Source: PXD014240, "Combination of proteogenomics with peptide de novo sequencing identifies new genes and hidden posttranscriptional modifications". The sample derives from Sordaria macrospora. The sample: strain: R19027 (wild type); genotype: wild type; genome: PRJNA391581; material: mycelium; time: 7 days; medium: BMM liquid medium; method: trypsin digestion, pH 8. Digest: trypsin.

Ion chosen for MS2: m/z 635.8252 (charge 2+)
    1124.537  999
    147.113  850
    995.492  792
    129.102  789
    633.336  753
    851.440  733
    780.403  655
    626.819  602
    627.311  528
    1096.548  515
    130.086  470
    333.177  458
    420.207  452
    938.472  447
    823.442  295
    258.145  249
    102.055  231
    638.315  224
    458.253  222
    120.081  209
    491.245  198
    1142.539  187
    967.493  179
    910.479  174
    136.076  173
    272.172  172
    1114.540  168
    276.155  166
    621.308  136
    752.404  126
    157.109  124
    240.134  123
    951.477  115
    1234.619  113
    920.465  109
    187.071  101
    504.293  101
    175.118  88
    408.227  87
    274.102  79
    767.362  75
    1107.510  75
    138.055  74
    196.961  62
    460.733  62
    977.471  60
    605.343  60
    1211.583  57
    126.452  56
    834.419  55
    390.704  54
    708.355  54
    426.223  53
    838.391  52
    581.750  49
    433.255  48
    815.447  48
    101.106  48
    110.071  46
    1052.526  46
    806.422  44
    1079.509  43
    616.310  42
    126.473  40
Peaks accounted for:
- y1, 147.113
- y2, 276.155
- y3, 333.177
- y4, 420.207
- y5, 491.245
- y6, 638.315
- y7, 767.362
- y8, 838.391
- y9, 951.477
- y10, 1114.540
- b3, 433.255
- b4, 504.293
- b5, 633.336
- b6, 780.403
- b6(2+), 390.704
- b7, 851.440
- b7(2+), 426.223
- b8, 938.472
- b9, 995.492
- b10, 1124.537
- y1-H2O, 129.102
- y1-NH3, 130.086
- y2-H2O, 258.145
- b5-NH3, 616.310
- b7-NH3, 834.419
- b8-H2O, 920.465
- b8-H2O(2+), 460.733
- b10-NH3, 1107.510
- a5, 605.343
- a6, 752.404
- a7, 823.442
- a8, 910.479
- a9, 967.493
- precursor-H2O(2+), 626.819
- precursor-NH3(2+), 627.311
- int(GE), 187.071
- int(SGE), 274.102
- imm. K, 101.106
- imm. E, 102.055
- imm. F, 120.081
- imm. Y, 136.076
Best hit: RYLAEFASGEK
Est. probability: 99%
Close rivals: none close
Molecular formula: C57H87N15O18; Calculated mass: 1269.6354 Da; Precursor error: +0.4 ppm; Bond coverage: 10 of 10; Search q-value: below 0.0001; From protein: 14-3-3 domain-containing protein (SMACR_04577, A0A8S9A2I6); Taxon: Sordaria macrospora; Precursor neutral mass: 1269.636 Da; Stretches of unproven order: none